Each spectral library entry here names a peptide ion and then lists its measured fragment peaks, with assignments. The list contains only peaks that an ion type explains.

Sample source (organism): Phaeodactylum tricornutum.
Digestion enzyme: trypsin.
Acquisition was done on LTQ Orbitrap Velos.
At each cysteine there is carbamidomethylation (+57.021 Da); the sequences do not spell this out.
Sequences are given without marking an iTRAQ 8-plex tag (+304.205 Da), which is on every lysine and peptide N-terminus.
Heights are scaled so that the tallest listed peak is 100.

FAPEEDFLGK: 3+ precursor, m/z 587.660
102.055  6 "immonium E"
199.107  3 "int(PE-28)"
227.067  2 "int(ED-18)"
227.103  7 "int(PE)"
235.107  4 "int(DF-28)"
245.076  3 "int(ED)"
263.103  2 "int(DF)"
305.210  7 "intact tag"
311.214  2 "y3^2+"
356.145  6 "int(PEE)"
424.284  4 "a1"
451.317  13 "y1"
452.279  30 "b1"
471.172  23 "int(PEED)"
495.320  5 "a2"
508.337  100 "y2"
523.315  59 "b2"
621.421  28 "y3"
721.417  2 "a4"
749.410  11 "b4"
768.488  5 "y4"
878.454  5 "b5"
883.516  3 "y5"
975.472  3 "b6-18"
993.479  66 "b6"
1012.554  1 "y6"
1112.550  6 "a7"
1140.547  23 "b7"
ID confidence: firm

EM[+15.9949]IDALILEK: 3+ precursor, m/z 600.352
102.055  2 "immonium E"
199.180  11 "int(LI-28)"
215.138  6 "int(LE-28)"
227.175  8 "int(LI)"
229.118  6 "int(ID)"
243.134  6 "int(LE)"
300.154  3 "int(IDA)"
305.209  9 "intact tag"
347.223  5 "y3^2+"
376.154  3 "int(M[+15.9949]ID)"
434.252  16 "b1"
451.315  63 "y1"
562.346  15 "y2-18"
563.284  2 "b2-18"
580.357  78 "y2"
581.291  26 "b2"
693.441  79 "y3"
745.401  8 "b4-64"
806.526  23 "y4"
809.398  33 "b4"
816.435  11 "b5-64"
852.439  5 "a5"
880.434  100 "b5"
919.604  2 "y5"
929.518  14 "b6-64"
965.522  10 "a6"
993.519  88 "b6"
1042.602  4 "b7-64"
1106.603  24 "b7"
ID confidence: firm

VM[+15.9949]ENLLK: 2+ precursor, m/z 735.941
305.208  47 "intact tag"
376.281  37 "a1"
404.277  84 "b1"
451.313  100 "y1"
487.312  21 "b2-64"
551.319  8 "b2"
564.398  30 "y2"
616.359  14 "b3-64"
677.480  7 "y3"
703.941  19 "p-64^2+"
730.400  34 "b4-64"
794.398  15 "b4"
843.486  27 "b5-64"
907.479  12 "b5"
1003.605  12 "y6-64"
ID confidence: firm

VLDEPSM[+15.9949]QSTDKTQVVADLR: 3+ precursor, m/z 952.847
175.119  12 "y1"
288.203  100 "y2"
403.233  3 "y3"
404.277  45 "b1"
474.266  9 "y4"
517.361  14 "b2"
573.337  8 "y5"
632.388  31 "b3"
667.406  17 "y9^2+"
672.401  6 "y6"
761.430  27 "b4"
775.450  3 "y11^2+"
800.461  6 "y7"
883.486  3 "y8-18"
901.512  10 "y8"
931.511  93 "p-64^3+"
1016.549  11 "y16-64^2+"
1048.547  11 "y16^2+"
1081.077  9 "y17-64^2+"
1104.047  3 "y17-18^2+"
1113.068  8 "y17^2+"
1138.581  3 "y18-64^2+"
1139.089  6 "y18-64^2+ M+1"
1170.585  5 "y18^2+"
1195.128  11 "y19-64^2+"
1227.126  12 "y19^2+"
1276.660  26 "b18-17^2+"
1285.160  18 "b18^2+"
1523.714  4 "b11"
ID confidence: firm